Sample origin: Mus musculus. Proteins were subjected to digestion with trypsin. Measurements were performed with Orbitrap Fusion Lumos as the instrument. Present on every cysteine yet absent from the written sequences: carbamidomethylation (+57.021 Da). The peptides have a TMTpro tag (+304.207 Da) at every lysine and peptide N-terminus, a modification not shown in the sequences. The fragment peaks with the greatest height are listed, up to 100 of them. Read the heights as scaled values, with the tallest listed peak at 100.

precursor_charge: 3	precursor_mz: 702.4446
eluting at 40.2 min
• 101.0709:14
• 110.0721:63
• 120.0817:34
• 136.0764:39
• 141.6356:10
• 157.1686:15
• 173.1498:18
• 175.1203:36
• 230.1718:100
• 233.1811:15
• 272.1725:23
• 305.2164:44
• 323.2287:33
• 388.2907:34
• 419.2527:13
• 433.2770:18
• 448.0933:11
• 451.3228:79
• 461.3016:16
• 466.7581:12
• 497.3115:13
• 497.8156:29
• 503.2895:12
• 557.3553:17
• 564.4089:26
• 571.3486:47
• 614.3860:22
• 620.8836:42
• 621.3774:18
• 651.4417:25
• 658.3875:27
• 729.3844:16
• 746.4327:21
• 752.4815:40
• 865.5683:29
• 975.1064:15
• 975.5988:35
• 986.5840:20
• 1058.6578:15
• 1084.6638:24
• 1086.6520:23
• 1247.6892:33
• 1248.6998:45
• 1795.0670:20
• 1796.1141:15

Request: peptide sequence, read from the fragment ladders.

In neutral form, the 3+ precursor at m/z 702.4446 has a mass of 2104.312 Da.

y ladder, read from the C-terminal end, beginning with water plus a proton (19.018):
y1 451.3228: +432.3050 = K(+304.21)
y2 564.4089: +113.0861 = L/I
y3 651.4417: +87.0328 = S
y4 752.4815: +101.0398 = T
Last y -> MH+ (whole peptide): 1352.84 = a stretch of undetermined residues

We read the b series from the N-terminus, starting from a proton (1.007):
b1 433.2770: +432.2697 = Q with the terminal +304.21
b2 865.5683: +432.2913 = K(+304.21)

Given the precursor mass, the b ion at 865.5683 and the y ion at 752.4815 break bonds that are 488.28 apart: a stretch of undetermined residues

Combined: QK<488.28>TSLK. These steps give only the mass of each gap. Any L could be I.

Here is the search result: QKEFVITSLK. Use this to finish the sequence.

The gap of 488.28 is EFVI, calculated 488.263.
Whole peptide: calculated 2104.308 Da, measured 2104.312.

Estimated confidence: high
Ions assigned: 101.0709 [immonium Q], 120.0817 [immonium F], 305.2164 [intact tag], 433.2770 [b1], 451.3228 [y1], 497.8156 [b3++], 564.4089 [y2], 571.3486 [b4++], 620.8836 [b5++], 651.4417 [y3], 752.4815 [y4], 865.5683 [b2]